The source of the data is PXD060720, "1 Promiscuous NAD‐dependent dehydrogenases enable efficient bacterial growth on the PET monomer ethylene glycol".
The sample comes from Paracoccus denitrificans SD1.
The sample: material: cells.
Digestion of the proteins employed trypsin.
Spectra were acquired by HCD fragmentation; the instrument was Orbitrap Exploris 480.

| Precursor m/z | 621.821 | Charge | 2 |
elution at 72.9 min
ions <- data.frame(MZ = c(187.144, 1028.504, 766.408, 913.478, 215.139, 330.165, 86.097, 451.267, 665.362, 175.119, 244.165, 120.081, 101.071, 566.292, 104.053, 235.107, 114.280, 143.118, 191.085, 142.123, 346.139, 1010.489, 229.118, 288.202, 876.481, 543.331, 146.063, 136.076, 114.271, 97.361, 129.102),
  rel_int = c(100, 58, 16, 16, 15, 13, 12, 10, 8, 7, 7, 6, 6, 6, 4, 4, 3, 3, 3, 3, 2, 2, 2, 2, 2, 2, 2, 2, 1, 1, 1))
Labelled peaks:
86.097 → imm. L/I
120.081 → imm. F
136.076 → imm. Y
175.119 → y1
187.144 → a2
215.139 → b2
229.118 → int ID
288.202 → y2
330.165 → b3
451.267 → y3
566.292 → y4
665.362 → y5
766.408 → y6
913.478 → y7
1010.489 → y8-H2O
1028.504 → y8
Top hit: TIDFTVDYLR, secure
PTMs: none
Theoretical neutral mass: 1241.6292 Da
Share of listed intensity explained: 86%
Species: Paracoccus denitrificans
Neutral mass: 1241.627 Da
Stretches of unproven order: T1-I2